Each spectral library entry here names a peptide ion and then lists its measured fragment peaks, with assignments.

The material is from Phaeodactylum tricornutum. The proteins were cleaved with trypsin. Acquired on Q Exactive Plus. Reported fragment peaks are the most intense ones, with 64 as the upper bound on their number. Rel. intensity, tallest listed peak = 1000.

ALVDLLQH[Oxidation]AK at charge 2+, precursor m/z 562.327
84.044;98 = immonium Q-17
84.081;106 = immonium K-17
86.096;1000 = immonium L/I
87.055;37
88.039;27 = immonium D
101.071;82 = immonium Q
102.055;45
110.071;203 = immonium H
120.080;254
129.101;170 = y(1)-18
130.085;63 = y(1)-17
136.075;99
143.117;57
147.112;114 = y(1)
157.133;582 = a(2)
159.076;24
159.091;67
169.096;37
171.112;34
173.127;29
175.117;90
185.127;482 = b(2)
185.162;56 = internal LV-28
187.107;44 = internal VD-28
199.070;25
199.178;47
200.137;33 = y(2)-18
201.122;62 = y(2)-17
213.159;32 = internal LV
215.100;57 = internal VD
217.080;66
218.149;55 = y(2)
229.115;36 = internal DL
242.148;59 = internal LQ
245.074;43
252.107;38
272.123;31
282.117;25 = internal QH[Oxidation]
284.196;32 = b(3)
287.097;24
300.153;48
328.185;77 = internal LVD
333.190;28
342.201;23 = internal DLL
354.174;95 = y(3)-17
371.201;100 = y(3)
395.200;52 = internal LQH[Oxidation]
399.221;63 = b(4)
413.236;25
416.259;85
466.239;36 = internal LQH[Oxidation]A
481.248;53 = y(4)-18
482.232;58 = y(4)-17
499.258;171 = y(4)
588.306;98
612.342;260 = y(5)
639.308;27
687.374;56
725.426;168 = y(6)
798.402;23
815.430;30
823.423;23 = y(7)-17
840.451;214 = y(7)
939.518;139 = y(8)
ID confidence: strong, 90%